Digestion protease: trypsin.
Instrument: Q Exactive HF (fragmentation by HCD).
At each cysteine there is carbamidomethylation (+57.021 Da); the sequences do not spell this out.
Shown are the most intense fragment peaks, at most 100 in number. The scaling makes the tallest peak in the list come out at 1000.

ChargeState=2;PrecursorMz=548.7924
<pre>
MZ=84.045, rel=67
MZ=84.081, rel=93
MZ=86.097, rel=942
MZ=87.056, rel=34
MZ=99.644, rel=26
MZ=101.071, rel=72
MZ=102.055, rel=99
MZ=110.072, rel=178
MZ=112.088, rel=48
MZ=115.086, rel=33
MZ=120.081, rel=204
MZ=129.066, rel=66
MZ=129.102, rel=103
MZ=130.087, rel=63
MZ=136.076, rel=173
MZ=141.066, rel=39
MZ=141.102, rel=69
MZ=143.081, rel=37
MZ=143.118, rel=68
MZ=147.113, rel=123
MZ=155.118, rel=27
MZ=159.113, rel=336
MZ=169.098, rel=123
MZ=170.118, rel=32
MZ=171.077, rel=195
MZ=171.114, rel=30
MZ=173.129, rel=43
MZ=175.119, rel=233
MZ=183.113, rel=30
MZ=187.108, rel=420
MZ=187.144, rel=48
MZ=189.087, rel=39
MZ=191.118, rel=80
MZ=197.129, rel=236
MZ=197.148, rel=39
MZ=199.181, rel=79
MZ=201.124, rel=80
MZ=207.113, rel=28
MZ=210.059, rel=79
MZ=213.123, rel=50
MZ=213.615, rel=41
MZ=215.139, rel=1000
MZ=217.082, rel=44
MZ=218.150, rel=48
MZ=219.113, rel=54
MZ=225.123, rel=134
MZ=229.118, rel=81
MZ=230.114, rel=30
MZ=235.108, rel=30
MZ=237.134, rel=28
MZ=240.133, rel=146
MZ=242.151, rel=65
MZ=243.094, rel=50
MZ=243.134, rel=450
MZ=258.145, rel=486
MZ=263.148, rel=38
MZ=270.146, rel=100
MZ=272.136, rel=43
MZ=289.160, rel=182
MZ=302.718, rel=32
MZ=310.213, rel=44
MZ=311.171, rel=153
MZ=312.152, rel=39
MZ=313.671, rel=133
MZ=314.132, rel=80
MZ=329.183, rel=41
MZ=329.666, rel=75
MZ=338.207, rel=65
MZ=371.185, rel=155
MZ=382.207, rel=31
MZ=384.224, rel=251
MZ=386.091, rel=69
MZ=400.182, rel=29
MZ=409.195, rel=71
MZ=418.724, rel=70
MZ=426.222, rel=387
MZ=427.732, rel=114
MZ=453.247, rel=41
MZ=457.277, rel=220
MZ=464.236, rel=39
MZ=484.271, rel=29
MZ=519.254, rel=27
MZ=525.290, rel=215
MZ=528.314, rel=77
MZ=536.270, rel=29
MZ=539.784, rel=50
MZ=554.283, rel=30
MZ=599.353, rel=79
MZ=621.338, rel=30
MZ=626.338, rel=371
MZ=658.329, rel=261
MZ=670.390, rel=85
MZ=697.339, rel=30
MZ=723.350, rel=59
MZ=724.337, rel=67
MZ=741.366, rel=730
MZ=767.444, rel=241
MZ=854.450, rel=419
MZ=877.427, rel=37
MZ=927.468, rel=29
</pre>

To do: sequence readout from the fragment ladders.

The neutral mass calculated from the precursor m/z 548.7924 and charge 2+ is 1095.570 Da.

The y series is read from the C-terminus and starts from water plus a proton (19.018):
y1 175.119: +156.101 = R
y2 289.160: +114.041 = N
y3 426.222: +137.062 = H
y4 525.290: +99.068 = V
y5 626.338: +101.048 = T
y6 741.366: +115.028 = D
y7 854.450: +113.084 = L/I
What is left from the last y ion to MH+: 242.13 = possibly E + L/I, or K + N

Partial sequence: <gap 242.13>LDTVHNR. Any L could be I.

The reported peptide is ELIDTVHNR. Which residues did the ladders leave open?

EL weighs 242.127, for the gap of 242.13.
Its calculated mass is 1095.567 Da, and the precursor gives 1095.570.

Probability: 0.99
Matched peaks:
a2: 215.139
imm L/I: 86.097
y6: 741.366
b2: 243.134
y7: 854.450
y3: 426.222
y5: 626.338
y1: 175.119
y4: 525.290
y2: 289.160
imm H: 110.072
y6++: 371.185
b2-H2O: 225.123
y5++: 313.671
y7++: 427.732
a1: 102.055
int ID: 229.118
int TV: 201.124
y3-NH3: 409.195
y7-H2O++: 418.724
imm E-H2O: 84.045
y6-NH3: 724.337
b3-H2O: 338.207
y6-H2O: 723.350
parent-H2O++: 539.784
imm R-NH3: 112.088
int DT: 217.082
y2-NH3: 272.136
int TV-CO: 173.129
int DT-CO: 189.087
y4++: 263.148
imm N: 87.056
b5-H2O: 554.283
int TV-H2O: 183.113
y8++: 484.271
int VH: 237.134